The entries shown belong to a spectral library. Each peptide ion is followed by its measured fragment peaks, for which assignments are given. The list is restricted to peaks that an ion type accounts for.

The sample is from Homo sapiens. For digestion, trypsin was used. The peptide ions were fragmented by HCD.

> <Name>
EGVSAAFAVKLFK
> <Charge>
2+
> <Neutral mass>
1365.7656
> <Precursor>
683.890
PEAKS
(120.081 24%) <F immonium>
(129.103 79%) <y1-H2O>
(130.087 15%) <y1-NH3>
(147.113 19%) <y1>
(159.077 22%) <a2>
(169.061 59%) <b2-H2O>
(187.071 98%) <b2>
(230.112 16%) <int SAA>
(268.129 28%) <b3-H2O>
(276.171 18%) <y2-H2O>
(290.149 27%) <int AAF>
(294.180 28%) <y2>
(355.162 20%) <b4-H2O>
(361.185 14%) <int AAFA>
(389.217 14%) <int AFAV>
(407.265 49%) <y3>
(412.291 15%) <int AVKL>
(426.199 25%) <b5-H2O>
(497.239 21%) <b6-H2O>
(535.364 48%) <y4>
(634.432 63%) <y5>
(675.388 17%) <p-NH3++>
(705.468 75%) <y6>
(852.534 100%) <y7>
(923.575 81%) <y8>
(994.603 19%) <y9>
(1081.640 79%) <y10>
//
Probability correct: 99%

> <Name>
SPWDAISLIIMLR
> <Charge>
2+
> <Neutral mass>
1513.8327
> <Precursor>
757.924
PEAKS
(157.097 26%) <a2>
(159.092 47%) <W immonium>
(175.119 6%) <y1>
(185.092 15%) <b2>
(256.144 4%) <int PW-CO>
(284.139 13%) <int PW>
(302.114 6%) <int WD>
(371.173 7%) <b3>
(373.151 7%) <int WDA>
(399.165 25%) <int PWD>
(419.242 8%) <y3>
(470.205 13%) <int PWDA>
(486.197 28%) <b4>
(529.237 5%) <a5>
(532.332 13%) <y4>
(539.225 4%) <b5-H2O>
(557.236 28%) <b5>
(642.329 4%) <a6>
(645.412 23%) <y5>
(670.317 7%) <b6>
(739.346 5%) <b7-H2O>
(845.528 100%) <y7>
(958.609 63%) <y8>
(1029.656 48%) <y9>
(1144.677 75%) <y10>
(1330.760 30%) <y11>
//
Probability correct: 99%